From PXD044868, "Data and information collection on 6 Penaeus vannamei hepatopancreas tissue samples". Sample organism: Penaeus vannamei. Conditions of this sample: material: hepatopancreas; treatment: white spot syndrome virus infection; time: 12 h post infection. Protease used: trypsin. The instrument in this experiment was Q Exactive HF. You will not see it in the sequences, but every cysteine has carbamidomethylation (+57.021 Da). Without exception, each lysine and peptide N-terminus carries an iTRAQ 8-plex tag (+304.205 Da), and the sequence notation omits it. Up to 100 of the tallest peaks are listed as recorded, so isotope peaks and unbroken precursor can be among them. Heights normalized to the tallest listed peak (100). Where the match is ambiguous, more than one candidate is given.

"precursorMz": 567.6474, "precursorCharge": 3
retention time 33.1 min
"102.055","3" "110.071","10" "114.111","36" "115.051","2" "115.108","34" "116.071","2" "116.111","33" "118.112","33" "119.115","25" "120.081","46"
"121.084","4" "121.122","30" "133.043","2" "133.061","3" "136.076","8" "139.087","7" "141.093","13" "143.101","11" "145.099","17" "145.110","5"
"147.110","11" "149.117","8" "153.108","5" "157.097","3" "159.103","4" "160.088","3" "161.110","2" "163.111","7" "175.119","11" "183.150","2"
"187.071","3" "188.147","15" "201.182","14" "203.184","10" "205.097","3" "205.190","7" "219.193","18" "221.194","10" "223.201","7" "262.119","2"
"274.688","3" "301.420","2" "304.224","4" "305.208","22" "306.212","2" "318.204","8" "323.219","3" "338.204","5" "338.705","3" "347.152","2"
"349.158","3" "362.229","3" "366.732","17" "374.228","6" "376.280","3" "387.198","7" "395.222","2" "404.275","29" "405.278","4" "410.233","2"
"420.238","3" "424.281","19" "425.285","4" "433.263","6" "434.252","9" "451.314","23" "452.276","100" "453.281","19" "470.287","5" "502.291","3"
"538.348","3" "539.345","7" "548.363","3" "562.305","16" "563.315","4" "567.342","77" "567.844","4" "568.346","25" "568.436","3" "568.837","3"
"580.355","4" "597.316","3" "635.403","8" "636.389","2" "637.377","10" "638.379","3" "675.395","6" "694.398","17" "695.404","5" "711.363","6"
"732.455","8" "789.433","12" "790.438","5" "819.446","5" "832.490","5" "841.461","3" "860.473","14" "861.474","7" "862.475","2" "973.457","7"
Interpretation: GAEIGGAFGGEK (0.99)
Error: -8.9 ppm | Backbone bonds with an ion: 10 of 11 | Stretches of unproven order: none
Fragment matches:
451.314,y1
580.355,y2
637.377,y3
694.398,y4
841.461,y5
362.229,b1
433.263,b2
562.305,b3
675.395,b4
789.433,b6
860.473,b7
102.055,immonium E
305.208,tag ion
114.111,tag reporter
115.108,tag reporter
116.111,tag reporter
118.112,tag reporter
119.115,tag reporter
121.122,tag reporter
306.212,tag ion isotope
638.379,y3 isotope
695.404,y4 isotope
790.438,b6 isotope
861.474,b7 isotope
862.475,b7 2nd isotope